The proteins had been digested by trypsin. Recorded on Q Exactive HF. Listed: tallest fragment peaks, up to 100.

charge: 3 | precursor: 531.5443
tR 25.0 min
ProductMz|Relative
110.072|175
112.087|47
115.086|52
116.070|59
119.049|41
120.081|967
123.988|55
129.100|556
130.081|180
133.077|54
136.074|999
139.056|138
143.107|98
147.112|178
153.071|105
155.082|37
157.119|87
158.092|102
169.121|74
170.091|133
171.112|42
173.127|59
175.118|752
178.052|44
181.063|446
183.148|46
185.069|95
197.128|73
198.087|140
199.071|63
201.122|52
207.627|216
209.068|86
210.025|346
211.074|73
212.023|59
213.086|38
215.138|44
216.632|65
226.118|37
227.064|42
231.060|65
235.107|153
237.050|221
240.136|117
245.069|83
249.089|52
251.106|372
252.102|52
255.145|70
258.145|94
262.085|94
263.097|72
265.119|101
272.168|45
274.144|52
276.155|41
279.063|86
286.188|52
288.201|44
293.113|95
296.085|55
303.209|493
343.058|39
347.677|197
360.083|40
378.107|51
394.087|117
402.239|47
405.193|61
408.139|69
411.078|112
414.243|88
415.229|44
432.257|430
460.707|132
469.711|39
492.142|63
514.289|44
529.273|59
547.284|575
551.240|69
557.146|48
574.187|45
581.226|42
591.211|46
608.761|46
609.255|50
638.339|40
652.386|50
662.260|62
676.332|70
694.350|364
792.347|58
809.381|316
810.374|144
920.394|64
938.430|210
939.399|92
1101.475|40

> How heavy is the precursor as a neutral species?
It is 1591.611 Da, since (m/z − 1.00728) × 3 gives that value.

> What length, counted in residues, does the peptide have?
Peptide length = 12 residues.

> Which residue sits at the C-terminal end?
Arginine, i.e. R.

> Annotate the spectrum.
112.087 [R-NH3 immonium]; 120.081 [F immonium]; 136.074 [Y immonium]; 158.092 [y1-NH3]; 175.118 [y1]; 198.087 [b2-CH4SO]; 207.627 [y3-H2O^2]; 216.632 [y3^2]; 231.060 [DD internal]; 240.136 [EK-H2O internal]; 258.145 [EK internal]; 262.085 [b2]; 265.119 [YE-CO internal]; 274.144 [y4^2]; 286.188 [y2-NH3]; 293.113 [YE internal]; 303.209 [y2]; 347.677 [y5^2]; 360.083 [b3-NH3]; 405.193 [y6^2]; 408.139 [DYE internal]; 414.243 [y3-H2O]; 415.229 [y3-NH3]; 432.257 [y3]; 460.707 [y7-H2O^2]; 469.711 [y7^2]; 492.142 [b4]; 529.273 [y4-H2O]; 547.284 [y4]; 551.240 [y8^2]; 608.761 [y9^2]; 676.332 [y5-H2O]; 694.350 [y5]; 792.347 [y6-NH3]; 809.381 [y6]; 920.394 [y7-H2O]; 938.430 [y7]; 1101.475 [y8]

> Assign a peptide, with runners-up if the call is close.
NM(ox)DDYEDFDEKR
Probability: 99%

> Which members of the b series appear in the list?
b2 and b4.

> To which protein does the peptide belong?
G-protein coupled receptor-associated protein LMBRD2 (Lmbrd2, Q8C561), residues 286 to 297.

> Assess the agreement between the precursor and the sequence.
Against the calculated m/z of 531.5438, the error is +0.9 ppm.

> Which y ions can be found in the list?
y1, y2, y3, y4, y5, y6, y7, y8 and y9.